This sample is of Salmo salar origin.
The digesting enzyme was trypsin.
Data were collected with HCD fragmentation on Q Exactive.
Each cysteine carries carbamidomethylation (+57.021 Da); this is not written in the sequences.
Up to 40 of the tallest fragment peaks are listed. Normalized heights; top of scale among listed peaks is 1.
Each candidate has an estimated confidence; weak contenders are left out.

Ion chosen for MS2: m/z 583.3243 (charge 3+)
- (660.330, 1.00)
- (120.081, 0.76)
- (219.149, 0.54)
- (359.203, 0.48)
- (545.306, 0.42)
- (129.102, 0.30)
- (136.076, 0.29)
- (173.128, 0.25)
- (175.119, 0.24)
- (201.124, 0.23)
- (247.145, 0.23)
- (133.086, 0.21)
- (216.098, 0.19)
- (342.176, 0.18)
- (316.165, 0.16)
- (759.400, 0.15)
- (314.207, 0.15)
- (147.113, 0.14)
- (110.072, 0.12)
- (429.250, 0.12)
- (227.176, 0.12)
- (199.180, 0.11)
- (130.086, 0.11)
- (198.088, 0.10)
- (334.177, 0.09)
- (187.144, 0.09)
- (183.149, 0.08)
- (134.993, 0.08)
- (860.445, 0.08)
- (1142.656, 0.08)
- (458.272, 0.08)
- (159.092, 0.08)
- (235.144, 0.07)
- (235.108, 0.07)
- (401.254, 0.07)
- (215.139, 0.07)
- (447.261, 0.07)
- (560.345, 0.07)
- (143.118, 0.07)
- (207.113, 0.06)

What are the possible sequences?
  VFSIIITNTVDSVPSR (confidence 99%)

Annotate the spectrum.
[(120.08, "immonium F"), (173.13, "int(SI-CO)"), (175.12, "y1"), (187.14, "int(IT-CO)"), (198.09, "int(TN-H2O)"), (199.18, "int(II-CO)"), (201.12, "int(SI)"), (207.11, "int(FS-CO)"), (215.14, "int(IT)"), (216.10, "int(TN)"), (219.15, "a2"), (227.18, "int(II)"), (235.11, "int(FS)"), (247.15, "b2"), (314.21, "int(SII)"), (316.17, "b3-H2O"), (334.18, "b3"), (342.18, "y3-NH3"), (359.20, "y3"), (429.25, "b4-H2O"), (447.26, "b4"), (458.27, "y4"), (545.31, "y5"), (560.35, "b5"), (660.33, "y6"), (759.40, "y7"), (860.45, "y8")]

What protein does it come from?
Uncharacterized protein isoform X1 (LOC106581124, A0ABM3DIW4), residues 238 to 253 (not unique: other genes encoding it, 1).

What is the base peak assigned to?
m/z 660.330: y6, the last 6 residues (DSVPSR), charge 1+.